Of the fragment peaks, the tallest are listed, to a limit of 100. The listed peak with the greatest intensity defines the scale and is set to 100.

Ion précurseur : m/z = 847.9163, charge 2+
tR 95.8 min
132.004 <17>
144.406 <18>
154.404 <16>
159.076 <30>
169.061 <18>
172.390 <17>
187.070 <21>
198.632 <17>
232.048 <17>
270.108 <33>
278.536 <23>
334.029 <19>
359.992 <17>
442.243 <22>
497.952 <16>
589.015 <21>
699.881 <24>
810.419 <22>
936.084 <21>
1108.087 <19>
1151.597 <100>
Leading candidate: DATQQPLMC(cam)VQYIK
Certainty: 0.60
Fragment matches: a2 at 159.076; b2-H2O at 169.061; b2 at 187.070; b3-H2O at 270.108; y6 at 810.419; y9 at 1151.597

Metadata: The sample analysed here came from Sparus aurata. Label-free shotgun proteomics of gilthead seabream liver to characterise the hepatic stress response. Three separate trials (overcrowding, repeated net handling with air exposure, and hypoxia) each compared a control group with a challenged group in triplicate tanks, with two fish sampled per tank. Recorded for this sample: material: liver; trial: net handling; time: 45 days. Peptides were produced with trypsin as the protease. Measurements were performed with Q Exactive as the instrument.